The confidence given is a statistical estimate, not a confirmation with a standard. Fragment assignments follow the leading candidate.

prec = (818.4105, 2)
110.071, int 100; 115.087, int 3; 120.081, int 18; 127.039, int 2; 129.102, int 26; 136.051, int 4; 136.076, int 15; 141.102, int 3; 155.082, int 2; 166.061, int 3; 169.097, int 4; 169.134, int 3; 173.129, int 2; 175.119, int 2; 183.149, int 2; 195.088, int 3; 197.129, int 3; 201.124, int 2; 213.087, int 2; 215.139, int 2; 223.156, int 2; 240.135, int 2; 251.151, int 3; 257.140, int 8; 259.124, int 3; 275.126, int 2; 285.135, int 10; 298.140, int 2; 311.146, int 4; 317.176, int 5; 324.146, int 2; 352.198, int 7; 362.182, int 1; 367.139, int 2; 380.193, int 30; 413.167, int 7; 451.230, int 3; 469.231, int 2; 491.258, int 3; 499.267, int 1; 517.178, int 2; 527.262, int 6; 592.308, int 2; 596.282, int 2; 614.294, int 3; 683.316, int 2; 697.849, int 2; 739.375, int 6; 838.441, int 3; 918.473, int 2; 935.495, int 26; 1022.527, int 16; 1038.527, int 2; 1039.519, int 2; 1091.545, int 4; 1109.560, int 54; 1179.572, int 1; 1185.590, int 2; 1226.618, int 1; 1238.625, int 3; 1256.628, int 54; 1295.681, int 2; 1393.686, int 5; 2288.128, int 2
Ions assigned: y5 at 491.258; y6 at 592.308; y7 at 739.375; y8 at 838.441; y9 at 935.495; y10 at 1022.527; y11 at 1109.560; y12 at 1256.628; y13 at 1393.686; b3 at 380.193; b4 at 527.262; b5 at 614.294; y9-NH3 at 918.473; y11-H2O at 1091.545; y12-H2O at 1238.625; b3-H2O at 362.182; b5-H2O at 596.282; b6-H2O at 683.316; a2 at 215.139; a3 at 352.198; a4 at 499.267; int PV-CO at 169.134; int PV at 197.129; int IH-CO at 223.156; int IH at 251.151; int HF-CO at 257.140; int HF at 285.135; imm. H at 110.071; imm. F at 120.081
Peptide candidates:
  [+42.0106]-SIHFSSPVFTSRSAA	0.99
Chemical formula: C73H110N20O23
Calculated mass: 1634.8053 Da
Precursor mass error: +0.7 ppm
Intensity explained: 75%
Taxon: Homo sapiens

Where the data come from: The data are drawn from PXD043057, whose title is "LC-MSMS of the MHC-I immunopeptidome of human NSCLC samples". Sample source (organism): Homo sapiens. Sample conditions: material: lung tumor tissue; clinical group: non-small cell lung carcinoma; extract: MHC class I immunoprecipitation (W6/32), eluted peptides. Take into account that no protease digestion was applied to these peptides. Instrument for these spectra: orbitrap.